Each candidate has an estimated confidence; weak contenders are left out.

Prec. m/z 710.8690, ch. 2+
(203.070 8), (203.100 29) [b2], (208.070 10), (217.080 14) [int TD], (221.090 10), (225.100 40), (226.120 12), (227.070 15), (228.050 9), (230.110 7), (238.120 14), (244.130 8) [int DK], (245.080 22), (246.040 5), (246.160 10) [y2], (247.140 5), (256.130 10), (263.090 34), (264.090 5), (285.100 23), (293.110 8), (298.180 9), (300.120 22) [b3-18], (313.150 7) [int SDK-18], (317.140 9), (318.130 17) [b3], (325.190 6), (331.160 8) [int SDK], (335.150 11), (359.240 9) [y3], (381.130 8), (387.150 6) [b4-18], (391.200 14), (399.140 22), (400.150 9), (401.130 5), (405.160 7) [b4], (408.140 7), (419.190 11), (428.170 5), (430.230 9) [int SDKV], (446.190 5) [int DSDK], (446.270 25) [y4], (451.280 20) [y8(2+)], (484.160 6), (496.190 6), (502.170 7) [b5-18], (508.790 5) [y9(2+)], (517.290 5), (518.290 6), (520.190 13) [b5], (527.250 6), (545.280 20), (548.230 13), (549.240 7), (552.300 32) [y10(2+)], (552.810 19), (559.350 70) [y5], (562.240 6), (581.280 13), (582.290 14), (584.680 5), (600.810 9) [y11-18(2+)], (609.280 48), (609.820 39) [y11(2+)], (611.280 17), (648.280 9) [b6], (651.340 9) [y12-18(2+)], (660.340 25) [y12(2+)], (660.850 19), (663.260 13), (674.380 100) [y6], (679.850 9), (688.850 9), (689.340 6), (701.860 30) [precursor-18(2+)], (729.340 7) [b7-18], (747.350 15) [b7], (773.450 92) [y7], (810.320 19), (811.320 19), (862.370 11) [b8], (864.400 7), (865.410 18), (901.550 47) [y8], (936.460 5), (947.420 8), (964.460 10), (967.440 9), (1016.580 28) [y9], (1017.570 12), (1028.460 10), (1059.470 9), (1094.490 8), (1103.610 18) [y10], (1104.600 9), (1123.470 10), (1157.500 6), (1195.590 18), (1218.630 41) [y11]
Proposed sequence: TTDSDKVDLSIAR - confident, 99%
PTMs: none
Elemental formula: C58H101N17O24
Mass error: +2.0 ppm
Bond coverage: 11 of 12
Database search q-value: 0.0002
Source protein: Fibrinogen beta chain (Fgb, P14480)
Residues: 20-32
Species: Rattus norvegicus
Termini: one end was not made by the enzyme
Order not shown by the fragments: A12-R13

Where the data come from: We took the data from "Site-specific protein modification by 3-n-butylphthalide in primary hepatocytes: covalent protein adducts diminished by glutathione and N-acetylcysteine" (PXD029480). The sample under study is from Rattus norvegicus. The study compares the hepatotoxicity of 3-n-butylphthalide and its major metabolites in primary human and rat hepatocytes, and maps covalent protein adducts formed by the reactive metabolite 3-OH-NBP. It also tests whether glutathione or N-acetylcysteine reduces these adducts. The single deposited run appears to be a control sample from rat hepatocytes. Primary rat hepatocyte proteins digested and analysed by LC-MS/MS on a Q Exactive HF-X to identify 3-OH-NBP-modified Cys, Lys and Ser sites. enzyme=trypsin. The instrument was Q Exactive HF-X.